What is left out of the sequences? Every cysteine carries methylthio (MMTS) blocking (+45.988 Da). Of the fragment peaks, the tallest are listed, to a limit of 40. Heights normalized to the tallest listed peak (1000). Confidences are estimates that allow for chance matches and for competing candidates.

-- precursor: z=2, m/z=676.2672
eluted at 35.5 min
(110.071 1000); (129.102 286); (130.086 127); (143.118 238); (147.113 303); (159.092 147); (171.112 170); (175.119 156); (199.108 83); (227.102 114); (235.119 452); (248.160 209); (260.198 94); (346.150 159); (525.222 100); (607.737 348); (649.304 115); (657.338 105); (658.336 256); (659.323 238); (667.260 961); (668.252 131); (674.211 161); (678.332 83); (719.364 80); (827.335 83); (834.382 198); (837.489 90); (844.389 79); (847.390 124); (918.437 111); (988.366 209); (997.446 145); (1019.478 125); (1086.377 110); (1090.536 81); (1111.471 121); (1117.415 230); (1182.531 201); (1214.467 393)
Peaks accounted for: 147.113 (y1), 248.160 (y2), 674.211 (y5), 988.366 (y8), 1117.415 (y9), 1214.467 (y10), 607.737 (y10^2), 235.119 (b2), 129.102 (y1-18), 130.086 (y1-17), 346.150 (b3-18), 667.260 (precursor-18^2), 199.108 (int. PE-28), 227.102 (int. PE), 110.071 (Imm-H)
Peptide matches:
#1 HPESNLCCQTK (prob. 99%)
Formula: C52H86N16O18S4; Theoretical neutral mass: 1350.5189 Da; Measured neutral mass: 1350.520 Da; Residues the ladder does not order: S4-L6, C7-Q9

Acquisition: The analysed material came from Rattus norvegicus. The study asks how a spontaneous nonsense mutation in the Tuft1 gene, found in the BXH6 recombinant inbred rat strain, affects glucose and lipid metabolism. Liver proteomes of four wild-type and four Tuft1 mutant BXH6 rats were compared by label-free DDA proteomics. The sample: strain: BXH6 recombinant inbred; material: liver; genotype: Tuft1 nonsense mutant. enzyme=trypsin. For these measurements the instrument was Orbitrap Exploris 480 and fragmentation was done by HCD.